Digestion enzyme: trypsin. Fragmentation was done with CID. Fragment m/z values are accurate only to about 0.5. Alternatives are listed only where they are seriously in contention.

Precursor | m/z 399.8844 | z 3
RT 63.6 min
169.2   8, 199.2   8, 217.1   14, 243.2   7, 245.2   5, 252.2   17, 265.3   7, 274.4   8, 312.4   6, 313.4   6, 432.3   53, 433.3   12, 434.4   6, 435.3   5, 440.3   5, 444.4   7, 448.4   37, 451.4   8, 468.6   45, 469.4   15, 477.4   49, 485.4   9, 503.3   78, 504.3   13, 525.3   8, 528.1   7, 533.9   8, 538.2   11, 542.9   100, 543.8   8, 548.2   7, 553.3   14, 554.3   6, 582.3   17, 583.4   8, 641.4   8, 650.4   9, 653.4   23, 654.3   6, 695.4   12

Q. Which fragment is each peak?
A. y9²⁺ 542.9, y4 503.3, y3 432.3, b8²⁺ 448.4, y4²⁺ 252.2, y4 13C 504.3, b6 695.4, y4-H2O 485.4, y5 650.4, y9-H2O²⁺ 533.9, b4 451.4, b5 548.2

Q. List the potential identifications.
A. LSHLPFAEQR (prob. 99%)

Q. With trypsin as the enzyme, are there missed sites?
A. The peptide contains none.

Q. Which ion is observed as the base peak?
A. The ion observed at m/z 542.9 is y9²⁺. It represents the last 9 residues (SHLPFAEQR), charge 2+.

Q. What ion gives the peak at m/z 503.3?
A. What appears at m/z 503.3 is y4, namely the last 4 residues (AEQR), charge 1+.

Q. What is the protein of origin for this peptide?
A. Methyltransferase (Bd1029, Q6MP37, Bdellovibrio bacteriovorus), residues 81 to 90.